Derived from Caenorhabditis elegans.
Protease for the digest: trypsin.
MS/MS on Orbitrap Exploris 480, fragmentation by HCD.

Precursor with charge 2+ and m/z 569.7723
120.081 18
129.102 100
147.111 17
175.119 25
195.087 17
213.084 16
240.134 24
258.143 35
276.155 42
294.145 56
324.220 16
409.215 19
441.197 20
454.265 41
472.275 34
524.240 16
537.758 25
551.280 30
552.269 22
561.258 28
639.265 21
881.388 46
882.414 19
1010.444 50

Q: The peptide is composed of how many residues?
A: The peptide is 9 residues long.

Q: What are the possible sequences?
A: KEELDDAYR
How sure: 0.99

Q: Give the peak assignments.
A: 175.12 y1 | 240.13 b2-18 | 258.14 b2 | 409.22 y3 | 441.20 y7^2+ | 524.24 y4 | 561.26 precursor-17^2+ | 639.27 y5 | 881.39 y7 | 1010.44 y8

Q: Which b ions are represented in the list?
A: b2.

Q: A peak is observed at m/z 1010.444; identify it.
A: m/z 1010.444: y8, the last 8 residues (EELDDAYR), charge 1+.